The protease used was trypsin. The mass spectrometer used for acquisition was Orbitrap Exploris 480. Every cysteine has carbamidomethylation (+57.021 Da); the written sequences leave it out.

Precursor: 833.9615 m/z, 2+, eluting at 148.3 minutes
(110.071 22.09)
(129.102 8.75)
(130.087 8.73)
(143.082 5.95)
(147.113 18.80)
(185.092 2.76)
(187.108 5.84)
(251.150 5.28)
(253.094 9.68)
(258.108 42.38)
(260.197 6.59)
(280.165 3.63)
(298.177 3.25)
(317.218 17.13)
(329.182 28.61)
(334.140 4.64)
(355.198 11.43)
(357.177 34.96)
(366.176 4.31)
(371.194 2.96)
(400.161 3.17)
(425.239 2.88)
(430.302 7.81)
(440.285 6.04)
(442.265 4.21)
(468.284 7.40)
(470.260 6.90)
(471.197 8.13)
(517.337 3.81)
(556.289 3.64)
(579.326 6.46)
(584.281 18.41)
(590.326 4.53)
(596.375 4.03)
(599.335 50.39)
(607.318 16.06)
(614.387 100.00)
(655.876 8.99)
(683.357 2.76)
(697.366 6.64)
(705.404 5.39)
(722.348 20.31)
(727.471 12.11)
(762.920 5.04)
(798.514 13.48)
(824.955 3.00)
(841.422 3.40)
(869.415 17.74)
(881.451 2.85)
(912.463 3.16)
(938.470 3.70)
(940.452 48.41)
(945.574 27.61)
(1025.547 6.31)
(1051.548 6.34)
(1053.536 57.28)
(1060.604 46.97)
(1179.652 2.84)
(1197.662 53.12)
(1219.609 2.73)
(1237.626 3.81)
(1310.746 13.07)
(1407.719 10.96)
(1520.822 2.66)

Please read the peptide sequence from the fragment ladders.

Precursor (2+) at m/z 833.9615: neutral mass 1665.908 Da.

From the C-terminus, the y series, with water plus one proton (19.018) as its origin:
y1 147.113: +128.095 = K
y2 260.197: +113.084 = L/I
y3 317.218: +57.021 = G
y4 430.302: +113.084 = L/I
y5 517.337: +87.035 = S
y6 614.387: +97.050 = P
y7 727.471: +113.084 = L/I
y8 798.514: +71.043 = A
y9 945.574: +147.060 = F
y10 1060.604: +115.030 = D
y11 1197.662: +137.058 = H
y12 1310.746: +113.084 = L/I
The whole peptide (MH+) lies 356.17 above the last y ion, matching an unread stretch

b ladder (N-terminus first), start = proton (1.007):
b2 143.082: +142.075 = tentatively A + A
b3 258.108: +115.026 = D
b4 357.177: +99.069 = V
b5 470.260: +113.083 = L/I
b6 607.318: +137.058 = H
b7 722.348: +115.030 = D
b8 869.415: +147.067 = F
b9 940.452: +71.037 = A
b10 1053.536: +113.084 = L/I
b12 1237.626: +184.090 = a gap that fits P + S (order open)
b14 1407.719: +170.093 = a gap that fits A + V, or G + L/I (order open)
b15 1520.822: +113.103 = L/I
The whole peptide (MH+ - H2O) lies 128.08 above the last b ion, matching K

What the steps support is [gap 142.075]DVLHDFALPSLGLK; they leave the rest open. Each L may be isoleucine.

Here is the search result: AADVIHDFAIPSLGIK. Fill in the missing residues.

The gap of 142.075 is AA, calculated 142.074.
Peptide mass: 1665.909 Da (calculated).

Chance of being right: 99%
Assigned peaks:
H immonium: 110.071
y1-H2O: 129.102
y1-NH3: 130.087
b2: 143.082
y1: 147.113
int(PS): 185.092
int(IH): 251.150
int(HD): 253.094
b3: 258.108
y2: 260.197
int(IPS-H2O): 280.165
int(IPS): 298.177
y3: 317.218
a4: 329.182
int(DFA): 334.140
int(PSLG): 355.198
b4: 357.177
int(IHD): 366.176
int(HDF): 400.161
y4: 430.302
a5: 442.265
int(PSLGI): 468.284
b5: 470.260
int(HDFA): 471.197
y5: 517.337
a6: 579.326
y11-H2O²⁺: 590.326
y6-H2O: 596.375
y11²⁺: 599.335
b6: 607.318
y6: 614.387
y12²⁺: 655.876
b7: 722.348
y7: 727.471
y14²⁺: 762.920
y8: 798.514
parent-H2O²⁺: 824.955
a8: 841.422
b8: 869.415
a9: 912.463
b9: 940.452
y9: 945.574
a10: 1025.547
b10: 1053.536
y10: 1060.604
y11-H2O: 1179.652
y11: 1197.662
b12-H2O: 1219.609
b12: 1237.626
y12: 1310.746
b14: 1407.719
b15: 1520.822